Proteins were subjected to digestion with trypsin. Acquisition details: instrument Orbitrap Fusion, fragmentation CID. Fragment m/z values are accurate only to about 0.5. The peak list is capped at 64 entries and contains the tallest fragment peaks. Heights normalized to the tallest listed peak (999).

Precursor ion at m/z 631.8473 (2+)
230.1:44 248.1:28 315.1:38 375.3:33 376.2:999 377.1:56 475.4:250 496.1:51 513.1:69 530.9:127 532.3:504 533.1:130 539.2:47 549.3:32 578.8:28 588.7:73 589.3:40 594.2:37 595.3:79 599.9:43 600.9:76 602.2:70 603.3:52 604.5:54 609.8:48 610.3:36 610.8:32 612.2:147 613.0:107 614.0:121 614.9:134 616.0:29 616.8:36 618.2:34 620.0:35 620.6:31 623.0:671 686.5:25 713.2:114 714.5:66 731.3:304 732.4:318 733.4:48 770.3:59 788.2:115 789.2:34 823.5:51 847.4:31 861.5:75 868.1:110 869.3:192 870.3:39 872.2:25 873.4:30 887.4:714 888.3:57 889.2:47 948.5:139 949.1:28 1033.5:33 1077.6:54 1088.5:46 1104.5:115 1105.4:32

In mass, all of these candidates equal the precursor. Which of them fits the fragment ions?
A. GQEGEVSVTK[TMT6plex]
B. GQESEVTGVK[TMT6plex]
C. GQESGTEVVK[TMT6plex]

B
Matched b and y ions: 8 for A, 14 for B and 10 for C.

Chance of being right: 99%
Fragment ions: 315.1 -> b3 | 376.2 -> y1 | 377.1 -> y1 13C | 475.4 -> y2 | 513.1 -> b5-H2O | 532.3 -> y3 | 533.1 -> y3 13C | 612.2 -> b6-H2O | 623.0 -> precursor-H2O++ | 713.2 -> b7-H2O | 731.3 -> b7 | 732.4 -> y5 | 733.4 -> y5 13C | 770.3 -> b8-H2O | 788.2 -> b8 | 789.2 -> b8 13C | 861.5 -> y6 | 869.3 -> b9-H2O | 887.4 -> b9 | 888.3 -> b9 13C | 948.5 -> y7 | 1077.6 -> y8